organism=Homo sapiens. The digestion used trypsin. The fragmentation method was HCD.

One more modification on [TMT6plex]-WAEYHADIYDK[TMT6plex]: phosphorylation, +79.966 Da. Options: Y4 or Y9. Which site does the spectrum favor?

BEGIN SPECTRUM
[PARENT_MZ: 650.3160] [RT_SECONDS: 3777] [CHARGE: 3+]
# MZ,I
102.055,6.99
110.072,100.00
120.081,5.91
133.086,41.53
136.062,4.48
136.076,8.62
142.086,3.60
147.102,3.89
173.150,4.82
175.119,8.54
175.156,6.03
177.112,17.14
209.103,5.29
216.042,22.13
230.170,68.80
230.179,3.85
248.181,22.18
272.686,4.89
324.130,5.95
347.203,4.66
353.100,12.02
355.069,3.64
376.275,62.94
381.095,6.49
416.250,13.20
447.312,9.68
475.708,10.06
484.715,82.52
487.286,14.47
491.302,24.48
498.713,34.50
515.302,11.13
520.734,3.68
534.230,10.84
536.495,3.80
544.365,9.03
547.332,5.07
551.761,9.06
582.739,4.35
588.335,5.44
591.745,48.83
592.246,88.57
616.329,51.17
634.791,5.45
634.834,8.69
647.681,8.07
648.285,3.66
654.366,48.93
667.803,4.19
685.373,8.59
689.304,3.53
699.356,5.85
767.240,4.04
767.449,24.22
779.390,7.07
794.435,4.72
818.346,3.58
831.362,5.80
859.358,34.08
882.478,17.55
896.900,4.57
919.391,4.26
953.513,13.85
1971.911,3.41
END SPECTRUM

Localization to Y4 is in line with b5^2 at 498.713, b7^2 at 591.745 and y3 at 654.366; localization to Y9 is not. Y4 carries the modification: [TMT6plex]-WAEY[Phospho]HADIYDK[TMT6plex].

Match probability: 0.99
Ion assignments: 102.055: imm. E, 110.072: imm. H, 136.076: imm. Y, 209.103: int(HA), 216.042: imm. Y(ph), 230.170: tag ion, 324.130: int(HAD), 353.100: int(Y[Phospho]H-CO), 376.275: y1, 381.095: int(Y[Phospho]H), 416.250: b1, 487.286: b2, 491.302: y2, 498.713: b5^2, 534.230: b6^2, 582.739: b7-H2O^2, 588.335: a3, 591.745: b7^2, 616.329: b3, 648.285: b8^2, 654.366: y3, 767.449: y4, 831.362: a4, 859.358: b4, 882.478: y5, 953.513: y6